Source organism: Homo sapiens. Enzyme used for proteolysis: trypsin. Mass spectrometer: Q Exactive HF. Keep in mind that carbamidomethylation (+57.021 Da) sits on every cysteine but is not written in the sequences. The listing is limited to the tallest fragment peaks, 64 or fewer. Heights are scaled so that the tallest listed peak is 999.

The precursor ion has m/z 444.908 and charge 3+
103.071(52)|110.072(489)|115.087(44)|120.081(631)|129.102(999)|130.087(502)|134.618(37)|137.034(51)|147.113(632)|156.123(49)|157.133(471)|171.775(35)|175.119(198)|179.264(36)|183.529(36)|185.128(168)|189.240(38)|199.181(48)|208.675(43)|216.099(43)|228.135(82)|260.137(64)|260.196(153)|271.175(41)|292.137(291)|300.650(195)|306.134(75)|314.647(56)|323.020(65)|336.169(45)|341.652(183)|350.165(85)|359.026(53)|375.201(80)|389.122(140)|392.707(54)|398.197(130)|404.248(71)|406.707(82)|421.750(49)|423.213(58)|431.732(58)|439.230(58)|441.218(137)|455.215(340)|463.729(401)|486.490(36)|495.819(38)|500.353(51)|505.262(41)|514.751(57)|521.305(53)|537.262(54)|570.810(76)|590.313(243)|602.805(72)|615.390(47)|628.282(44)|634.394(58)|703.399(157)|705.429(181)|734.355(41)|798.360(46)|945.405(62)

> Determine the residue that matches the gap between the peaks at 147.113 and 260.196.
The peaks are 113.083 apart, matching leucine or isoleucine (L/I) with residue mass 113.084.

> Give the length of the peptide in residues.
12 amino acid residues.

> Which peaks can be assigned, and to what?
147.113 is y1+ +K, 260.196 is y2+ +I, 521.305 is y4+ +NF, 634.394 is y5+ +L, 705.429 is y6+ +A, 421.750 is y7++ +H, 602.805 is y11++, 628.282 is b6+, 314.647 is b6++, 350.165 is b7++ +A, 406.707 is b8++ +L, 463.729 is b9++ +N, 537.262 is b10++ +F, 129.102 is y1-H2O+, 130.087 is y1-NH3+, 570.810 is y11-CH4SO++, 120.081 is b3-H2O++, 306.134 is b6-NH3++, 341.652 is b7-NH3++, 398.197 is b8-NH3++, 455.215 is b9-NH3++, 439.230 is precursor-NH3+++, 157.133 is int. AL-CO, 185.128 is int. AL, 228.135 is int. LN, 375.201 is int. LNF, 110.072 is immonium H

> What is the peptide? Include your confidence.
KGAM[Oxidation]SHALNFIK (firm)